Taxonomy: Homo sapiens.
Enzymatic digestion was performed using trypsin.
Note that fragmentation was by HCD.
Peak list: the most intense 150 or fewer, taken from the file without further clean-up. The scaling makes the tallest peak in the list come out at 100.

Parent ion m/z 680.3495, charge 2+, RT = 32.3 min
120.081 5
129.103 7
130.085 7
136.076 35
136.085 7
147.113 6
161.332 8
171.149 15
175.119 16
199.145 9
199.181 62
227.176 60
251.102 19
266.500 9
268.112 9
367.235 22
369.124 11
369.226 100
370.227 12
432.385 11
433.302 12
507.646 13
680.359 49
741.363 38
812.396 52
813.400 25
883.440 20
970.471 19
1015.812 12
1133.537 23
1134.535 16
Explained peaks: 175.12 y1, 369.23 y3, 741.36 y6, 812.40 y7, 883.44 y8, 970.47 y9, 1133.54 y10, 227.18 b2, 199.18 a2, 680.36 prec++, 136.08 immonium Y, 370.23 y3 isotope, 813.40 y7 isotope, 1134.54 y10 isotope
Top hit: LLYSAAENQ(deam)PPR - possible; alternatively LLYSAAEN(deam)QPPR - possible
The peaks do not settle the modification site.
Source protein: Chondroitin sulfate synthase 3 (CHSY3, Q70JA7)